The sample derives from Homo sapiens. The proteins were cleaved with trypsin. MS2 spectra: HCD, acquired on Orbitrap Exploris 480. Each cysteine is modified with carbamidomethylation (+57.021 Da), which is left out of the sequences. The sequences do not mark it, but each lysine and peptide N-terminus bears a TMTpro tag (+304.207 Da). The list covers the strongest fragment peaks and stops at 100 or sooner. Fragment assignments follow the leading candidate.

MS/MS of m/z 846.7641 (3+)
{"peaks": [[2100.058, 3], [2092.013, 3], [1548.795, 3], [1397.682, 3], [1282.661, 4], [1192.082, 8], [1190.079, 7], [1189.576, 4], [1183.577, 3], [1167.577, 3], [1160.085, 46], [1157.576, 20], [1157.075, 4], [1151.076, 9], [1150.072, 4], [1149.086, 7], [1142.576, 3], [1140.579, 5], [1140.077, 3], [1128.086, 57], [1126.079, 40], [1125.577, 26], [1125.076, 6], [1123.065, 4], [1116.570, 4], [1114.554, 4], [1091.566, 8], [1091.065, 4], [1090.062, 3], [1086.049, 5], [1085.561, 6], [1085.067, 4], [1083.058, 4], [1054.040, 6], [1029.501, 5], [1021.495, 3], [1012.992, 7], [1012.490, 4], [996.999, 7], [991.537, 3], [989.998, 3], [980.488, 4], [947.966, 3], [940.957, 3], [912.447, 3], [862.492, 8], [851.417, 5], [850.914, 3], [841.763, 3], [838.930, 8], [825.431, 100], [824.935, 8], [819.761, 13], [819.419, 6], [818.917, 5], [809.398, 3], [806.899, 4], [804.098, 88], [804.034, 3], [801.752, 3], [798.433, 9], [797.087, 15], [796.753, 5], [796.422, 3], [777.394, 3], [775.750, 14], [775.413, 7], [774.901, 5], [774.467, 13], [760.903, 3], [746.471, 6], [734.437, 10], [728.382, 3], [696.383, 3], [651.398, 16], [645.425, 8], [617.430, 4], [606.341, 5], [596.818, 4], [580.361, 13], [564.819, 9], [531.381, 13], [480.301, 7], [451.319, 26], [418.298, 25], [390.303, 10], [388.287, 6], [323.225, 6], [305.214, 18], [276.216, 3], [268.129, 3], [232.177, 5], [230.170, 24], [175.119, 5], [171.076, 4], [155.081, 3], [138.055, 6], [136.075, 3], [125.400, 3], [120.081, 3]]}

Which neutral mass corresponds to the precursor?
Result 2537.270 Da; calc: (m/z − 1.00728) × 3.

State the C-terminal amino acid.
K (lysine).

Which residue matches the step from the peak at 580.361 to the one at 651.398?
The gap comes to 71.037. The residue that fits is alanine (A), residue mass 71.037.

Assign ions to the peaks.
451.319,y1
580.361,y2
651.398,y3
798.433,y4
809.398,y10^2+
418.298,b1
531.381,b2
645.425,b3
774.467,b4
596.818,b7^2+
806.899,b10^2+
734.437,y4-CH4SO
862.492,y5-CH4SO
991.537,y6-CH4SO
1282.661,y8-CH4SO
1397.682,y9-CH4SO
777.394,y10-CH4SO^2+
1548.795,b10-CH4SO
390.303,a1
617.430,a3
746.471,a4
825.431,parent-CH4SO^3+
136.075,immonium Y
305.214,cleaved tag

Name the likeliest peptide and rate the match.
ILNEM[Oxidation]RDQYEQM[Oxidation]AEK, confident

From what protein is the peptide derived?
Keratin, type I cytoskeletal 16 (KRT16, P08779), residues 285 to 299.